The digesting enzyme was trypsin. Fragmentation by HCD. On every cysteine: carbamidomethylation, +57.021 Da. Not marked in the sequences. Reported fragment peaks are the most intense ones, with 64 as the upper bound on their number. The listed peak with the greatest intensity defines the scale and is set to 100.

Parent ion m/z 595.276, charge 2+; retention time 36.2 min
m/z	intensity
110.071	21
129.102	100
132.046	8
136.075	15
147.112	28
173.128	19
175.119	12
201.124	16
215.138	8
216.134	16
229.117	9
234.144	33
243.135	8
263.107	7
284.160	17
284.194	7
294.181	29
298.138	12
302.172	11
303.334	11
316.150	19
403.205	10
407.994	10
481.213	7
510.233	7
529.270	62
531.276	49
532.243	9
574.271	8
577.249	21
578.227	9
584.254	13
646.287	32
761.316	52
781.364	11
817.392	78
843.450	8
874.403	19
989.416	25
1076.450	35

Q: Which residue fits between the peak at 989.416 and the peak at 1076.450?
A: That is a gap of 87.034, so it matches serine (S) (residue mass 87.032).

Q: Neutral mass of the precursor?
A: 1188.537 Da, which is the difference m/z − 1.00728 multiplied by 2.

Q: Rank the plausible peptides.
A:
#1 LSDLDNENNR: 99%

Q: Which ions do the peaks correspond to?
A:
a2: 173.13
y1: 175.12
b2: 201.12
b3-H2O: 298.14
b3: 316.15
y3: 403.21
y4: 532.24
y5: 646.29
y6: 761.32
y7: 874.40
y8: 989.42
y9: 1076.45

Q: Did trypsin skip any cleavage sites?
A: There are none.